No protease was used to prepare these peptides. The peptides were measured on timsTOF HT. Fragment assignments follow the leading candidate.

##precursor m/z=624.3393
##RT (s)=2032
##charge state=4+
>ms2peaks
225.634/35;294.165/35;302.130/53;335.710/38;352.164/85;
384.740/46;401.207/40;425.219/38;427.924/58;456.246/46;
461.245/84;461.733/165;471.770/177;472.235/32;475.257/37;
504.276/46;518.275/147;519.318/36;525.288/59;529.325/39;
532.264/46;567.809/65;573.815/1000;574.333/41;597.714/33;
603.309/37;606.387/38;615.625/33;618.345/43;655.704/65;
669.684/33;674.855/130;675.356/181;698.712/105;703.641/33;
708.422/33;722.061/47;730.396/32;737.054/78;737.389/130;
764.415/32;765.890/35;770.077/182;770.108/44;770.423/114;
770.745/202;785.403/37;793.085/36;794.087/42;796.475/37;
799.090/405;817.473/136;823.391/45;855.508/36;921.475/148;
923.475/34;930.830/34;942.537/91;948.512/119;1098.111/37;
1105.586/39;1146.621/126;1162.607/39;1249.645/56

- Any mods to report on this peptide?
  No.

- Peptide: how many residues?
  Its length is 20 residues.

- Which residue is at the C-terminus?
  Tryptophan, symbol W.

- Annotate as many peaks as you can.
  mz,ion
352.164,y2
921.475,y6
461.245,y6^2
525.288,y7^2
1146.621,y8
573.815,y8^2
730.396,y11^2
698.712,y16^3
737.054,y17^3
770.077,y18^3
799.090,y19^3
401.207,b4
785.403,b7
461.733,b8^2
518.275,b9^2
567.809,b10^2
674.855,b12^2
519.318,internal-PKHR
675.356,b12^2 13C
737.389,y17^3 13C

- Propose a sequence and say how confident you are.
  VSVDMPRHIVVDPKHRYLFW
How sure: 99%

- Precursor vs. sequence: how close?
  The theoretical m/z is 624.3349, which gives an error of +7.1 ppm.

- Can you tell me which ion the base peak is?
  The peak at m/z 573.815 comes from y8^2, that is, the last 8 residues (PKHRYLFW), charge 2+.

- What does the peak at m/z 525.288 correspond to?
  The peak at m/z 525.288 belongs to y7^2, i.e. the last 7 residues (KHRYLFW), charge 2+.

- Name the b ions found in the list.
  b4, b7, b8, b9, b10 and b12.